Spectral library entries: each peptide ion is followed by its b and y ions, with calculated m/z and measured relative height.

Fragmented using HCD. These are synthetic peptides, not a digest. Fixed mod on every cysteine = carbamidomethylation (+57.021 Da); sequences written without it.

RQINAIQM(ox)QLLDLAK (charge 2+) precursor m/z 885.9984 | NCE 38
147.113:5498 y1,
218.150:8198 y2,
285.167:700 b2,
331.234:3501 y3,
398.251:1200 b3,
412.741:1600 b7^2+,
446.261:2800 y4,
486.258:2700 b8^2+,
512.294:1500 b4,
550.287:1600 b9^2+,
559.345:1200 y5,
583.331:5098 b5,
606.830:1300 b10^2+,
672.429:400 y6,
696.415:10000 b6,
824.474:8599 b7,
971.509:1801 b8,
1099.568:1700 b9,
1212.652:900 b10,
1440.763:1300 b12

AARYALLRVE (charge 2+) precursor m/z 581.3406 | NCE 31
143.081:1200 b2,
148.060:1000 y1,
247.129:2500 y2,
299.183:2600 b3,
403.230:1200 y3,
458.280:10000 b8^2+,
462.246:400 b4,
507.814:2900 b9^2+,
510.303:1000 y8^2+,
516.314:1100 y4,
533.283:1000 b5,
545.822:500 y9^2+,
629.398:1899 y5,
646.367:1899 b6,
700.435:2400 y6,
863.499:3301 y7

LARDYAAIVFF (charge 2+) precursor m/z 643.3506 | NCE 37
166.086:1600 y1,
185.128:100 b2,
313.155:3301 y2,
341.230:200 b3,
381.201:200 b7^2+,
456.257:400 b4,
619.320:200 b5,
690.357:900 b6,
761.394:9302 b7,
874.478:10000 b8,
973.547:4299 b9,
1120.615:200 b10

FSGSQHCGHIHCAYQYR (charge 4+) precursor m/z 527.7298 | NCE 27
235.108:900 b2,
430.690:200 y6^2+,
466.241:200 y3,
499.219:700 y7^2+,
534.566:300 y12^3+,
555.761:200 y8^2+,
577.253:100 y13^3+,
606.263:500 y14^3+,
624.291:200 y9^2+,
624.770:200 b11^2+,
625.271:6201 y15^3+,
629.304:400 y4,
652.801:400 y10^2+,
654.281:10000 y16^3+,
700.341:300 y5,
732.817:700 y11^2+,
801.346:500 y12^2+,
860.372:500 y6,
997.431:200 y7